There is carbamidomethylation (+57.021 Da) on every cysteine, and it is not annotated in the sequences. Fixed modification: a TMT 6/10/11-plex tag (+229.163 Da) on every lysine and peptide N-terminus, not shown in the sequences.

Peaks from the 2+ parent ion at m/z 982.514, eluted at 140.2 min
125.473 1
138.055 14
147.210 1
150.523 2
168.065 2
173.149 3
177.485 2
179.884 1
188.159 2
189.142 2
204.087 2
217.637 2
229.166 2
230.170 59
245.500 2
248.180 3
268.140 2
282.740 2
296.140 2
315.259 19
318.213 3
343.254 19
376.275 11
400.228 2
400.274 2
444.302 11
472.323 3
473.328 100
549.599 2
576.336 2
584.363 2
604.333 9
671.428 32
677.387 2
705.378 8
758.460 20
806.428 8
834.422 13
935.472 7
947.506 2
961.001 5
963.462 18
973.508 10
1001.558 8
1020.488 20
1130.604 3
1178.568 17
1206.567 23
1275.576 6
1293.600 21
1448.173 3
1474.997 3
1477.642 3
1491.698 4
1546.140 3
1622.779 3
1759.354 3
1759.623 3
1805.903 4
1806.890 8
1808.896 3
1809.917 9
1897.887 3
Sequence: ITCTEEGWSPTPK [high]
Molecular formula: C81[13C]8H140N18[15N]2O27S
Monoisotopic mass: 1963.0127 Da
Explained intensity: 80%
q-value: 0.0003
Neutral mass: 1963.013 Da
Residues the ladder does not order: P10-T11
Assigned peaks: y1 at 376.275, y2 at 473.328, y4 at 671.428, y5 at 758.460, y7 at 1001.558, y8 at 1130.604, b1 at 343.254, b2 at 444.302, b3 at 604.333, b4 at 705.378, b5 at 834.422, b6 at 963.462, b7 at 1020.488, b8 at 1206.567, b9 at 1293.600, b11 at 1491.698, b9-H2O at 1275.576, a1 at 315.259, a3 at 576.336, a4 at 677.387, a5 at 806.428, a6 at 935.472, a8 at 1178.568, parent-H2O²⁺ at 973.508, tag ion at 230.170

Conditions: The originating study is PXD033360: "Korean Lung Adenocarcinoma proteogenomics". The sample material stems from Homo sapiens. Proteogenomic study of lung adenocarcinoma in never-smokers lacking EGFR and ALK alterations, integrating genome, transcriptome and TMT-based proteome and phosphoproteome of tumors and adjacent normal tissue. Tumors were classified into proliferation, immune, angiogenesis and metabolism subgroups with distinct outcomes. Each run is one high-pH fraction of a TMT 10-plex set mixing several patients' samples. Conditions of this sample: material: lung tissue; clinical group: never-smoker lung adenocarcinoma without EGFR or ALK alteration; extract: tryptic peptides, high-pH reversed-phase fraction, global proteome; fraction: 18. Digestion was done with trypsin. Acquisition: HCD on Q Exactive.